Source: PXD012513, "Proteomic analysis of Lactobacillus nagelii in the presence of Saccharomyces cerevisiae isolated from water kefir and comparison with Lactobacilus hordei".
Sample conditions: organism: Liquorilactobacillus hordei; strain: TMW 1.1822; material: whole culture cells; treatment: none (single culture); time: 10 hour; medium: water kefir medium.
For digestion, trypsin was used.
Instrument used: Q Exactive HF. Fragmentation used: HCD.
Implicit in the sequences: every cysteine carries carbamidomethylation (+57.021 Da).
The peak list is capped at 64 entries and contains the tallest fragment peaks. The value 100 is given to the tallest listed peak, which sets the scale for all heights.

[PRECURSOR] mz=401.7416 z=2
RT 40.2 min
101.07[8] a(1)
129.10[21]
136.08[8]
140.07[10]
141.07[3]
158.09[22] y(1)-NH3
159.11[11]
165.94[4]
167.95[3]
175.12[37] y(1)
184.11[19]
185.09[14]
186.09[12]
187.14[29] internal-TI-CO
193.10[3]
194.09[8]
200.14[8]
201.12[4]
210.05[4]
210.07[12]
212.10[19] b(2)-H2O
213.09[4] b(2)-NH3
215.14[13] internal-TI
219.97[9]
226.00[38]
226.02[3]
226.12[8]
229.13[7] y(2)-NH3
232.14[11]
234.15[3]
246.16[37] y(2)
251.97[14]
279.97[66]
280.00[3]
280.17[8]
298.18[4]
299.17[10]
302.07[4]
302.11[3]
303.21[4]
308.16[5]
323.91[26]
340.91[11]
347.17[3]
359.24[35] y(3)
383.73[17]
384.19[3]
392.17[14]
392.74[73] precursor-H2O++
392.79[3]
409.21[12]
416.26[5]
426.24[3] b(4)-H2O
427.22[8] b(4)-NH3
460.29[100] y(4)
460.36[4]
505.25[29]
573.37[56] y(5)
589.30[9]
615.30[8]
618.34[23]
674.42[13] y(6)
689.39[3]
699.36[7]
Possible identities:
1. QTITIAR | secure
Modified residues: none
Elemental formula: C34H63N11O11
Monoisotopic mass: 801.4709 Da
Error: -2.7 ppm
Explained intensity: 48%
Bonds covered: 6 of 6
From protein: Lipoprotein (BSQ49_05695, A0A3S6QP14)
Protein positions: 181-187
Taxon: Liquorilactobacillus hordei